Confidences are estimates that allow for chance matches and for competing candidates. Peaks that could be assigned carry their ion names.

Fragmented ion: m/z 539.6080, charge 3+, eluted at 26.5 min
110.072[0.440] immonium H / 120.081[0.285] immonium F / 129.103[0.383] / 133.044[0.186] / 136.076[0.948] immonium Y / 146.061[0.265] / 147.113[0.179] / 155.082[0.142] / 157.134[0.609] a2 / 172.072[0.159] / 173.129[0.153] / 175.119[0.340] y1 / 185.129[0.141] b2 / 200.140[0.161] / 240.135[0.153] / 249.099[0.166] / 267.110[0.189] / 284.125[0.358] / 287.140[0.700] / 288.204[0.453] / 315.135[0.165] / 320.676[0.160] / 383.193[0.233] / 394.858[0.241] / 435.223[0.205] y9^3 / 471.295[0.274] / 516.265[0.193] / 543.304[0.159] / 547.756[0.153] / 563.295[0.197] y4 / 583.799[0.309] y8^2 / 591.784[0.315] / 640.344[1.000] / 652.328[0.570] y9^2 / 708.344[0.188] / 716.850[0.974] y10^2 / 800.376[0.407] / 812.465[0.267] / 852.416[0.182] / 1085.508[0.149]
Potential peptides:
* AIEHNFWRPQYR, 90%
Modifications: none
Explained intensity: 39%
Observed mass: 1615.802 Da

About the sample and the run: The proteins had been digested by trypsin. Acquisition details: instrument Orbitrap Fusion Lumos, fragmentation HCD.